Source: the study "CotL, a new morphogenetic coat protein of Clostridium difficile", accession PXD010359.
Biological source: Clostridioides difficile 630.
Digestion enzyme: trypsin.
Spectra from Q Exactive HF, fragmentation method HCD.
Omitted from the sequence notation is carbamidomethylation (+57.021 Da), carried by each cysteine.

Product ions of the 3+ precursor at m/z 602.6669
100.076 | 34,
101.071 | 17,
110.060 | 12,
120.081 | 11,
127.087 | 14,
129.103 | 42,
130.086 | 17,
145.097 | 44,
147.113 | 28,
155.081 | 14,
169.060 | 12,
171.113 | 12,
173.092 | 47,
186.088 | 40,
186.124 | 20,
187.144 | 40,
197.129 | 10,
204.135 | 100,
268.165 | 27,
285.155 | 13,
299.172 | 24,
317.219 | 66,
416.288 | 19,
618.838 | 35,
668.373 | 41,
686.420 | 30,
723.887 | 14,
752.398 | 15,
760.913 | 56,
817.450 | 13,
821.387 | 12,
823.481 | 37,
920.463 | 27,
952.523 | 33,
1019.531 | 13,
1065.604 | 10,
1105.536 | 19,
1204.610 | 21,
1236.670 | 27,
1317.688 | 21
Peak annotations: y1 +K = 147.113 | y2 +G = 204.135 | y3 +I = 317.219 | y4 +V = 416.288 | y7 +GNV = 686.420 | y8 +H = 823.481 | y9 +E = 952.523 | y10 +I = 1065.604 | y12 +GN = 1236.670 | y12²⁺ = 618.838 | y13²⁺ +V = 668.373 | y15²⁺ +GQ = 760.913 | y16²⁺ +I = 817.450 | b2 +AT = 173.092 | y1-H2O = 129.103 | y1-NH3 = 130.086 | y2-H2O = 186.124 | y14-NH3²⁺ = 723.887 | y15-NH3²⁺ = 752.398 | b2-H2O = 155.081 | b3-H2O = 268.165 | a2 = 145.097 | internal IG = 171.113 | internal GQ = 186.088 | internal GQV = 285.155 | internal IGQ = 299.172 | immonium Q = 101.071
Candidate: ATIGQVGNIEHGNVVIGK [almost certain, 99%]
Modifications: none; Calculated monoisotopic mass: 1804.9795 Da; Mass error: -0.4 ppm; Bond coverage: 12 of 17; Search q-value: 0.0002; From protein: Large ribosomal subunit protein uL2 (rplB, Q18CG3); Species: Clostridioides difficile; Precursor neutral mass: 1804.979 Da